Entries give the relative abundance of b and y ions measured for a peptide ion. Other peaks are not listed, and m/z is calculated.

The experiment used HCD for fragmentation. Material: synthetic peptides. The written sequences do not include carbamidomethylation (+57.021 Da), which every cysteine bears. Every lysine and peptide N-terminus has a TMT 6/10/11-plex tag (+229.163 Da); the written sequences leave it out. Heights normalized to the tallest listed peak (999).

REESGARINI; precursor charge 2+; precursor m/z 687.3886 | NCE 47
m/z: 246.145; ab: 333; ann: y2
m/z: 386.271; ab: 755; ann: b1
m/z: 394.709; ab: 266; ann: b5++
m/z: 430.227; ab: 333; ann: b6++
m/z: 508.278; ab: 910; ann: b7++
m/z: 515.330; ab: 244; ann: y4
m/z: 564.820; ab: 244; ann: b8++
m/z: 643.389; ab: 266; ann: y6
m/z: 644.357; ab: 289; ann: b3
m/z: 730.421; ab: 422; ann: y7
m/z: 731.389; ab: 200; ann: b4
m/z: 788.410; ab: 222; ann: b5
m/z: 859.463; ab: 999; ann: y8
m/z: 988.506; ab: 355; ann: y9

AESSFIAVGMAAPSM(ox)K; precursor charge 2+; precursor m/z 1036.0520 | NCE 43
m/z: 301.207; ab: 477; ann: b1
m/z: 376.276; ab: 454; ann: y1
m/z: 430.250; ab: 681; ann: b2
m/z: 517.282; ab: 431; ann: b3
m/z: 523.311; ab: 23; ann: y2
m/z: 604.314; ab: 942; ann: b4
m/z: 610.343; ab: 11; ann: y3
m/z: 707.396; ab: 79; ann: y4
m/z: 751.382; ab: 999; ann: b5
m/z: 778.433; ab: 23; ann: y5
m/z: 864.466; ab: 624; ann: b6
m/z: 935.504; ab: 522; ann: b7
m/z: 1034.572; ab: 148; ann: b8
m/z: 1091.593; ab: 182; ann: b9
m/z: 1222.634; ab: 45; ann: b10
m/z: 1293.671; ab: 45; ann: b11

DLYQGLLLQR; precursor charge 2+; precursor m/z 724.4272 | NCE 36
m/z: 175.119; ab: 679; ann: y1
m/z: 303.178; ab: 110; ann: y2
m/z: 345.197; ab: 889; ann: b1
m/z: 416.262; ab: 110; ann: y3
m/z: 458.281; ab: 500; ann: b2
m/z: 529.346; ab: 110; ann: y4
m/z: 621.345; ab: 450; ann: b3
m/z: 642.430; ab: 70; ann: y5
m/z: 699.451; ab: 370; ann: y6
m/z: 749.403; ab: 360; ann: b4
m/z: 806.425; ab: 999; ann: b5
m/z: 827.510; ab: 290; ann: y7
m/z: 919.509; ab: 939; ann: b6
m/z: 990.573; ab: 460; ann: y8
m/z: 1032.593; ab: 659; ann: b7
m/z: 1103.657; ab: 779; ann: y9
m/z: 1145.677; ab: 180; ann: b8
m/z: 1273.735; ab: 150; ann: b9

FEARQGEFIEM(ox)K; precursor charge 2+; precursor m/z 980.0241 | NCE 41
m/z: 376.276; ab: 999; ann: y1
m/z: 377.239; ab: 358; ann: b1
m/z: 506.281; ab: 716; ann: b2
m/z: 524.275; ab: 170; ann: b7++
m/z: 577.318; ab: 283; ann: b3
m/z: 597.809; ab: 113; ann: b8++
m/z: 733.419; ab: 358; ann: b4
m/z: 861.478; ab: 132; ann: b5
m/z: 912.506; ab: 170; ann: y5
m/z: 918.500; ab: 132; ann: b6
m/z: 1047.542; ab: 377; ann: b7
m/z: 1194.610; ab: 113; ann: b8
m/z: 1307.695; ab: 113; ann: b9
m/z: 1436.737; ab: 245; ann: b10

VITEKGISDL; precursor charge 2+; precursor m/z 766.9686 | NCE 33
m/z: 329.239; ab: 290; ann: b1
m/z: 442.323; ab: 150; ann: b2
m/z: 515.339; ab: 130; ann: b5++
m/z: 543.370; ab: 50; ann: b3
m/z: 543.850; ab: 120; ann: b6++
m/z: 600.392; ab: 310; ann: b7++
m/z: 643.908; ab: 140; ann: b8++
m/z: 672.413; ab: 80; ann: b4
m/z: 701.421; ab: 999; ann: b9++
m/z: 861.524; ab: 70; ann: y6
m/z: 990.567; ab: 30; ann: y7
m/z: 1091.615; ab: 100; ann: y8
m/z: 1204.699; ab: 140; ann: y9

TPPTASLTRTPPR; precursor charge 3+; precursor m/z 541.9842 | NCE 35
m/z: 175.119; ab: 357; ann: y1
m/z: 272.172; ab: 71; ann: y2
m/z: 331.218; ab: 357; ann: b1
m/z: 369.224; ab: 143; ann: y3
m/z: 470.272; ab: 143; ann: y4
m/z: 577.840; ab: 71; ann: b9++
m/z: 598.841; ab: 143; ann: y11++
m/z: 626.373; ab: 143; ann: y5
m/z: 628.364; ab: 71; ann: b10++
m/z: 647.367; ab: 999; ann: y12++
m/z: 697.408; ab: 71; ann: b5
m/z: 725.417; ab: 71; ann: b12++
m/z: 784.440; ab: 143; ann: b6

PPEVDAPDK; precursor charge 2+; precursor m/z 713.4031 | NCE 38
m/z: 327.223; ab: 70; ann: b1
m/z: 376.276; ab: 999; ann: y1
m/z: 424.276; ab: 10; ann: b2
m/z: 491.303; ab: 50; ann: y2
m/z: 550.295; ab: 10; ann: y8++
m/z: 553.318; ab: 280; ann: b3
m/z: 588.355; ab: 569; ann: y3
m/z: 652.387; ab: 130; ann: b4
m/z: 659.393; ab: 769; ann: y4
m/z: 767.414; ab: 709; ann: b5
m/z: 774.419; ab: 140; ann: y5
m/z: 838.451; ab: 150; ann: b6
m/z: 873.488; ab: 90; ann: y6
m/z: 1002.531; ab: 20; ann: y7
m/z: 1050.531; ab: 140; ann: b8
m/z: 1099.583; ab: 170; ann: y8

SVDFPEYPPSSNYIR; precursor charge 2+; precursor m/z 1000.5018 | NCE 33
m/z: 175.119; ab: 120; ann: y1
m/z: 288.203; ab: 20; ann: y2
m/z: 317.202; ab: 180; ann: b1
m/z: 416.271; ab: 120; ann: b2
m/z: 451.266; ab: 20; ann: y3
m/z: 467.243; ab: 10; ann: y8++
m/z: 531.298; ab: 999; ann: b3
m/z: 565.309; ab: 20; ann: y4
m/z: 652.341; ab: 20; ann: y5
m/z: 678.366; ab: 280; ann: b4
m/z: 775.419; ab: 20; ann: b5
m/z: 836.426; ab: 40; ann: y7
m/z: 904.461; ab: 170; ann: b6
m/z: 933.479; ab: 290; ann: y8
m/z: 1067.525; ab: 170; ann: b7
m/z: 1096.542; ab: 100; ann: y9
m/z: 1225.585; ab: 20; ann: y10
m/z: 1322.638; ab: 200; ann: y11
m/z: 1469.706; ab: 180; ann: y12
m/z: 1584.733; ab: 30; ann: y13
m/z: 1683.801; ab: 10; ann: y14

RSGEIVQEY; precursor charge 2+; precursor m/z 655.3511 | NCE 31
m/z: 182.081; ab: 320; ann: y1
m/z: 311.124; ab: 30; ann: y2
m/z: 330.187; ab: 200; ann: b4++
m/z: 386.271; ab: 90; ann: b1
m/z: 386.729; ab: 160; ann: b5++
m/z: 436.264; ab: 330; ann: b6++
m/z: 439.182; ab: 50; ann: y3
m/z: 500.293; ab: 719; ann: b7++
m/z: 564.814; ab: 999; ann: b8++
m/z: 659.367; ab: 240; ann: b4
m/z: 772.451; ab: 290; ann: b5
m/z: 871.520; ab: 360; ann: b6
m/z: 999.578; ab: 230; ann: b7
m/z: 1128.621; ab: 110; ann: b8

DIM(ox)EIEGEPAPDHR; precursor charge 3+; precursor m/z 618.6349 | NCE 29
m/z: 175.119; ab: 40; ann: y1
m/z: 262.632; ab: 70; ann: y4++
m/z: 312.178; ab: 310; ann: y2
m/z: 345.197; ab: 20; ann: b1
m/z: 346.677; ab: 440; ann: y6++
m/z: 439.709; ab: 20; ann: y8++
m/z: 458.281; ab: 60; ann: b2
m/z: 504.231; ab: 30; ann: y9++
m/z: 524.258; ab: 260; ann: y4
m/z: 595.295; ab: 70; ann: y5
m/z: 605.317; ab: 150; ann: b3
m/z: 692.347; ab: 999; ann: y6
m/z: 734.359; ab: 689; ann: b4
m/z: 821.390; ab: 40; ann: y7
m/z: 847.443; ab: 240; ann: b5
m/z: 878.411; ab: 250; ann: y8
m/z: 976.486; ab: 130; ann: b6
m/z: 1007.454; ab: 200; ann: y9
m/z: 1033.507; ab: 130; ann: b7
m/z: 1162.550; ab: 210; ann: b8